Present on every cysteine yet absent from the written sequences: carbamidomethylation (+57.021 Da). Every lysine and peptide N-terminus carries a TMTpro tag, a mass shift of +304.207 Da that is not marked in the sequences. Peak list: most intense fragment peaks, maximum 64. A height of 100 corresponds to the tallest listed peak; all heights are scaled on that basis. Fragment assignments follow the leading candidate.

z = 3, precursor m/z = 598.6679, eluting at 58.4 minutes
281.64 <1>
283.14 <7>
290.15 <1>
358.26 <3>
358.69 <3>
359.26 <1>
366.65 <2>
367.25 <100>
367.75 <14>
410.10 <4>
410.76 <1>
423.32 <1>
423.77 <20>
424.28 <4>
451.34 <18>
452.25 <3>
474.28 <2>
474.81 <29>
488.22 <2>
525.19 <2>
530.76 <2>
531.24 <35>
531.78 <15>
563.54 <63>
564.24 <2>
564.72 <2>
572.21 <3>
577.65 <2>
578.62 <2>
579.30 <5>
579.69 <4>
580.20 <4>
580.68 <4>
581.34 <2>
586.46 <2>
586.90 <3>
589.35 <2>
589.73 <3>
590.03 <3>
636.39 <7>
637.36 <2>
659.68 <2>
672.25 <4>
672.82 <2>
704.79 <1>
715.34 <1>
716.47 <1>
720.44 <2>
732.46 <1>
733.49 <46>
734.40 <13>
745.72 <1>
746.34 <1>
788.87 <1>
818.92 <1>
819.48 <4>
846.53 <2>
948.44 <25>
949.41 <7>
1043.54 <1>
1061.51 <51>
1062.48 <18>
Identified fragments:
451.34 y1+
579.30 y2+
636.39 y3+
733.49 y4+
367.25 y4++
846.53 y5+
423.77 y5++
488.22 y6++
720.44 b4+
819.48 b5+
948.44 b6+
474.81 b6++
1061.51 b7+
531.24 b7++
672.25 b10++
452.25 y1+ iso1
637.36 y3+ iso1
734.40 y4+ iso1
949.41 b6+ iso1
1062.48 b7+ iso1
Best candidate: NGDEVELPGQK
Posterior probability: 99%
Molecular formula: C65[13C]14H130N16[15N]4O26
Calculated monoisotopic mass: 1792.9816 Da
Explained intensity: 69%
Bond coverage: 7 of 10
Protein match: Multimodular transpeptidase-transglycosylase (KY5_3031, A0A291Q8L8)
Taxon: Streptomyces formicae
Observed mass: 1792.982 Da
Order not fixed by the main ion series: N1-E4

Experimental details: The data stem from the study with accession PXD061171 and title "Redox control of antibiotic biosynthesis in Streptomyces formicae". Species of origin: Streptomyces formicae. Recorded for this sample: material: whole-cell biomass; medium: SFM agar; time: 5 days growth. The sample was digested using trypsin. The measurements used Orbitrap Eclipse as the mass spectrometer and CID for fragmentation. Expect fragment mass errors of up to 0.5 m/z.